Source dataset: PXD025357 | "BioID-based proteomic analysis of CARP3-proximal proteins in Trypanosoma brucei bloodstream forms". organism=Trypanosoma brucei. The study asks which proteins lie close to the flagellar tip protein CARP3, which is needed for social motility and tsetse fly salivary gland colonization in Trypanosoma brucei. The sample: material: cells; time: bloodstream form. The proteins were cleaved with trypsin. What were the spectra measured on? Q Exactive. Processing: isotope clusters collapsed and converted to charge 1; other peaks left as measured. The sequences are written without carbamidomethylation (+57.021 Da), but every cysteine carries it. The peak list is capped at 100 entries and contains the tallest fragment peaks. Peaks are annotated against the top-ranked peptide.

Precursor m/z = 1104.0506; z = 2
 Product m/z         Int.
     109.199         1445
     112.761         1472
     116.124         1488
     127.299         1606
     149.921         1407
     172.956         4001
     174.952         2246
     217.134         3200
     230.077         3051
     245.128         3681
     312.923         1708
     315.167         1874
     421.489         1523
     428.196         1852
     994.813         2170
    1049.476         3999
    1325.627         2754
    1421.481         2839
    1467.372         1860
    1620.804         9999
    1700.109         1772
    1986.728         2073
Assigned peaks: y8 = 1049.476, y10 = 1325.627, y13 = 1620.804, b3 = 230.077
Putative IDs:
#1 GGDLPFPVVYLGTWEQSWR - 0.60
Neutral mass: 2206.087 Da